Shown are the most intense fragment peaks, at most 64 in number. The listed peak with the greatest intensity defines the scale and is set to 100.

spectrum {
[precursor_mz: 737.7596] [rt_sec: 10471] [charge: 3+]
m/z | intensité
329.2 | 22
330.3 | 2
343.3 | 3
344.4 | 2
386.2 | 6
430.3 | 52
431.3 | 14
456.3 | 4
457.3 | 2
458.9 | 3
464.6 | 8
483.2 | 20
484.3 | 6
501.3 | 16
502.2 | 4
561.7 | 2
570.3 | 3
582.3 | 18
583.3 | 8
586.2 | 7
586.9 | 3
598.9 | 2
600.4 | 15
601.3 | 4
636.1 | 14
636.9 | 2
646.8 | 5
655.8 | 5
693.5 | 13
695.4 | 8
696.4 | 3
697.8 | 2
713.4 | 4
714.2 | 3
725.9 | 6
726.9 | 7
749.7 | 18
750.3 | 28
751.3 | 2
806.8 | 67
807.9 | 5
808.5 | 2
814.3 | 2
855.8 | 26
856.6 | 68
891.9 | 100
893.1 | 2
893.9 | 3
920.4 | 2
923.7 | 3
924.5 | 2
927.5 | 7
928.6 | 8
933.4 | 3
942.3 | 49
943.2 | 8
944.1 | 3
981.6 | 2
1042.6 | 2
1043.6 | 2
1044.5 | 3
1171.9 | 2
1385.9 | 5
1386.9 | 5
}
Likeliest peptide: [+229.1629]-ILGGPFLDEVDILVATPGR (99%)
Mass error: +2.5 ppm; Intensity explained: 68%; Backbone bonds with an ion: 12 of 18; Organism: Paratrimastix pyriformis; Precursor neutral mass: 2210.257 Da; Order taken from the database: P5-L7, E9-V10, P17-R19
Fragment matches: y3 at 329.2, b1 at 343.3, y4 at 430.3, y4+i at 431.3, b2 at 456.3, y5-18 at 483.2, y5 at 501.3, y5+i at 502.2, b4 at 570.3, y6-18 at 582.3, y6 at 600.4, y6+i at 601.3, b10^2 at 636.1, b11^2 at 693.5, y7-18 at 695.4, y7 at 713.4, b12^2 at 750.3, b13^2 at 806.8, b14^2 at 855.8, b15^2 at 891.9, b7 at 927.5, b16^2 at 942.3, b17-18^2 at 981.6, b8 at 1042.6

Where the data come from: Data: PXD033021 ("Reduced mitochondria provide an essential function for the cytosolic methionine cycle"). Taxon: Paratrimastix pyriformis. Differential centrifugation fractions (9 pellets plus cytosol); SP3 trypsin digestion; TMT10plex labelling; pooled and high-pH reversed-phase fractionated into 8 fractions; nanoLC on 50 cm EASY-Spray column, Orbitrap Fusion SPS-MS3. Recorded for this sample: material: cells; tmt channels: differential centrifugation subcellular fractions (LOPIT). The protease used was trypsin. Instrument used: Orbitrap Fusion. Fragmentation used: CID. The fragment scans are low resolution (about ±0.5 m/z).